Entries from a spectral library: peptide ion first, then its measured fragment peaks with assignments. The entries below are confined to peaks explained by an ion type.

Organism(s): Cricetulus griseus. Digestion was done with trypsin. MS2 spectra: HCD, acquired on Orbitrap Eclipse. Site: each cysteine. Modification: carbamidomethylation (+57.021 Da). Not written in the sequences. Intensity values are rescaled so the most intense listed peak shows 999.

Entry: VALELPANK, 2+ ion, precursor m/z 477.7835
102.055	198	immonium E
129.102	618	y1-H2O
130.086	391	y1-NH3
143.117	999	a2
147.112	623	y1
171.113	465	b2
429.245	734	y4
542.329	380	y5
671.372	322	y6
784.456	349	y7
Match confidence: near certain, 99%

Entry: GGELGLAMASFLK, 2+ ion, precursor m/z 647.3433
143.118	74	int(LG-CO)
147.113	118	y1
171.112	54	int(LG)
187.071	59	int(GE)
215.139	49	int(EL-CO)
216.097	51	a3
242.148	74	int(GLA)
243.134	90	int(EL)
244.092	697	b3
260.197	61	y2
329.184	82	a4
357.177	92	b4
386.205	87	a5
396.189	47	b5-H2O
407.270	62	y3
414.199	137	b5
494.296	148	y4
499.285	61	a6
527.288	51	b6
565.332	168	y5
638.346	64	precursor-H2O^2
696.375	349	y6
749.406	48	y7-H2O
767.408	735	y7
880.496	265	y8
937.513	999	y9
1050.601	196	y10
Match confidence: near certain, 99%